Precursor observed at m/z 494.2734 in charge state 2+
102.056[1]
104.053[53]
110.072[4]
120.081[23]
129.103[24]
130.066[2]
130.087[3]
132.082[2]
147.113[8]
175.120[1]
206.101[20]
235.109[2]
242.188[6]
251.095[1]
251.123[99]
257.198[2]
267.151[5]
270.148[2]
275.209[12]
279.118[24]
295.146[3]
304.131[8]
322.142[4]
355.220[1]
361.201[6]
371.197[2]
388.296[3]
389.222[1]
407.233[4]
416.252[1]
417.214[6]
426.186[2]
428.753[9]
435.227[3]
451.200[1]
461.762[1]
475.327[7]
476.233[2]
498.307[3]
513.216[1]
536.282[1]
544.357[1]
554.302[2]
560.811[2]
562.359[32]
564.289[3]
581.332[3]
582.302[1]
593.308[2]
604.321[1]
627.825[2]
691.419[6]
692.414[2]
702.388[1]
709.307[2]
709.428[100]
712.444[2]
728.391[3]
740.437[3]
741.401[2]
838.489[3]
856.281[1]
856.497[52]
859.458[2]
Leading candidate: MFFSSLKK
Estimated confidence: 99%
Modifications: none; Molecular formula: C47H74N10O11S; Precursor error: +6.4 ppm; Cleavages seen: 7 of 7; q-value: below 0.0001; From protein: Uncharacterized protein (DEACI_2559, A0A8S0VXN0)
Fragment matches:
mz,ion
147.11,y1 +K
275.21,y2 +K
388.30,y3 +L
475.33,y4 +S
562.36,y5 +S
709.43,y6 +F
355.22,y6^2
856.50,y7 +F
428.75,y7^2
279.12,b2 +MF
426.19,b3 +F
513.22,b4 +S
129.10,y1-H2O
130.09,y1-NH3
257.20,y2-H2O
691.42,y6-H2O
838.49,y7-H2O
251.12,a2
235.11,FS internal
242.19,LK internal
267.15,FF-CO internal
295.15,FF internal
304.13,FSS-H2O internal
322.14,FSS internal
416.25,SSLK internal
435.23,FSSL internal
104.05,Imm-M
120.08,Imm-F

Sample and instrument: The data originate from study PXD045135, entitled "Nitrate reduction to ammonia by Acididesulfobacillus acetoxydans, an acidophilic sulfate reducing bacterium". This sample is of Acididesulfobacillus acetoxydans origin. Sample conditions: strain: DSM 29876; material: cells; medium: anoxic basal medium with glycerol and yeast extract; time: mid-exponential phase; treatment: sulfate as electron acceptor (20 mM sulfate). Enzyme used for proteolysis: trypsin. Spectra from Orbitrap Exploris 480, fragmentation method HCD.